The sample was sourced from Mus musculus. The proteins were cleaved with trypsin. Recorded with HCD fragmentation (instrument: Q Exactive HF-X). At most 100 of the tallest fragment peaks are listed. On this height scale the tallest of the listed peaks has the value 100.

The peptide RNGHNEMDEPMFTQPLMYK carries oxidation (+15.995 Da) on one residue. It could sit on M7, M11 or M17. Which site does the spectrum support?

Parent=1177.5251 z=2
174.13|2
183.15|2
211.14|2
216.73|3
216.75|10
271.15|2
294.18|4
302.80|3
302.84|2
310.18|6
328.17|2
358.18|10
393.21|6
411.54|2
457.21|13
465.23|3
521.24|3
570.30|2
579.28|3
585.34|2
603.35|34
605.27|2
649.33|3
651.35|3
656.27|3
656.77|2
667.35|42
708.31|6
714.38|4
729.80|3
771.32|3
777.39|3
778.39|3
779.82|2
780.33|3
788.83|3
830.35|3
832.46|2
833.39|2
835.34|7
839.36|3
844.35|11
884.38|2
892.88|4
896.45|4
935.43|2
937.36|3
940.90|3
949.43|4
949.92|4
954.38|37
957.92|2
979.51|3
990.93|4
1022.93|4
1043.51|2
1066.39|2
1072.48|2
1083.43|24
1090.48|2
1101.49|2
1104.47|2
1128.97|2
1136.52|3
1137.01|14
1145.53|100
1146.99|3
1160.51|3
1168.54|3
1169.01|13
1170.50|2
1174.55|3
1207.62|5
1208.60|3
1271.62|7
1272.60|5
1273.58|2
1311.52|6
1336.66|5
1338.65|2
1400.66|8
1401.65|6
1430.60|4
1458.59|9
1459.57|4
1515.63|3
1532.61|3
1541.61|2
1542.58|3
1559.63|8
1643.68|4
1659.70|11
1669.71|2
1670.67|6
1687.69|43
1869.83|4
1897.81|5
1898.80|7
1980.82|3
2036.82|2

The site that agrees with y3 at 457.21, y5 at 667.35 and b14 at 1687.69 is M17 and not M11. y5 at 667.35, b8 at 954.38 and b14 at 1687.69 can be explained by M17 but not by M7. The site is M17, and the peptide is written RNGHNEMDEPMFTQPLM[+15.9949]YK.

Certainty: 99%
Fragment annotation:
  310.18 y2
  457.21 y3
  570.30 y4
  667.35 y5
  896.45 y7
  1043.51 y8
  1174.55 y9
  1271.62 y10
  1400.66 y11
  271.15 b2
  328.17 b3
  465.23 b4
  579.28 b5
  708.31 b6
  839.36 b7
  954.38 b8
  1083.43 b9
  1311.52 b11
  656.27 b11++
  1458.59 b12
  729.80 b12++
  1559.63 b13
  780.33 b13++
  1687.69 b14
  844.35 b14++
  892.88 b15++
  1897.81 b16
  949.43 b16++
  1022.93 b17++
  1104.47 b18++
  393.21 y3-CH4SO
  603.35 y5-CH4SO
  778.39 y6-NH3
  1207.62 y10-CH4SO
  1336.66 y11-CH4SO
  1090.48 y18-H2O++
  937.36 b8-NH3
  1066.39 b9-NH3
  1541.61 b13-H2O
  771.32 b13-H2O++
  1669.71 b14-H2O
  1670.67 b14-NH3
  835.34 b14-H2O++
  940.90 b16-NH3++
  1430.60 a12
  1659.70 a14
  1869.83 a16
  1145.53 prec-CH4SO++
  1169.01 prec-NH3++
  183.15 internal-PL-CO
  211.14 internal-PL
  358.18 internal-PLM[+15.9949]
  521.24 internal-PLM[+15.9949]Y
  605.27 internal-PMFTQ
  1898.80 b16 isotope